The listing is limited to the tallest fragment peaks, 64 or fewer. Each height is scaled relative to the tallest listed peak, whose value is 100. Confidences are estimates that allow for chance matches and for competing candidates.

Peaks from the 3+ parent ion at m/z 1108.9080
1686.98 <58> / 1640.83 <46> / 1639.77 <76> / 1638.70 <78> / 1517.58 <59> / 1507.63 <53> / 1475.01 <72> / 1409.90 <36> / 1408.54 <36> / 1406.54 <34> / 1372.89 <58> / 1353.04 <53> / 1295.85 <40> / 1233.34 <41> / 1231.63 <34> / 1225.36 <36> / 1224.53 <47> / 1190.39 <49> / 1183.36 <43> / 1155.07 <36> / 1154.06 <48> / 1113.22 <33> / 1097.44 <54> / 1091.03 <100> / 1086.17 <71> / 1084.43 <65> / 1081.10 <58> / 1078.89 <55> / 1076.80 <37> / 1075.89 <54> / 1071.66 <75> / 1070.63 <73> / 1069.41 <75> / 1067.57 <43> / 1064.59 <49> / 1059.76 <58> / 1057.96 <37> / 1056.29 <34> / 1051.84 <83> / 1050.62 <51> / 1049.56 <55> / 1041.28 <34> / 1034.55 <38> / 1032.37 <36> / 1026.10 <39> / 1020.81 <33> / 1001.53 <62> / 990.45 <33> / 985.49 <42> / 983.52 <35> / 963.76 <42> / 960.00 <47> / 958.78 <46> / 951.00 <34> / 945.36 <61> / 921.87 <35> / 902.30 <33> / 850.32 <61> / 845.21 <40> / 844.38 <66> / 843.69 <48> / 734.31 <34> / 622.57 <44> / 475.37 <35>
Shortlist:
  [+229.1629]-LC[+57.0215]NTLETMTDVMPHEVNFIDLFVK[+229.1629] [99%]
Elemental formula: C143[13C]8H240N32[15N]2O43S3; Calculated mass: 3323.7010 Da; Bond coverage: 12 of 23; Protein match: N-terminal acetyltransferase B complex catalytic subunit NAT3 (NAT3, Q06504); Position in protein: 96-119; Taxon: Saccharomyces cerevisiae; Measured neutral mass: 3323.702 Da; Order taken from the database: L1-E6, T7-D10, P13-E15, N17-F18
Identified fragments:
b12+: 1638.70
b12+ M+1: 1639.77
b23++: 1475.01
y12++: 844.38
b15++: 1001.53
y5+: 850.32
y12+: 1686.98
b11+: 1507.63
y8+: 1224.53
y3+: 622.57
y18++: 1183.36
y6+: 963.76
b20++: 1295.85
b10+: 1408.54
y8+ M+1: 1225.36
y2+: 475.37

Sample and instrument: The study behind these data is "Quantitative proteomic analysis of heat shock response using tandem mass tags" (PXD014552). Sample origin: Saccharomyces cerevisiae. Reduction (TCEP), alkylation (iodoacetamide), chloroform-methanol cleanup, trypsin digestion, Sep-Pak desalting, TMT 2-plex labelling, basic-pH C18 fractionation into super-fractions, nano-LC C18 on Orbitrap Fusion/Lumos with CID MS2 ion trap and SPS-HCD MS3 (multinotch). Sample conditions: run type: fraction series; method: TMT 2-plex, multinotch SPS-MS3, Orbitrap Fusion; fraction: super-fraction 2. MS2 resolution: low (0.5 m/z tolerance).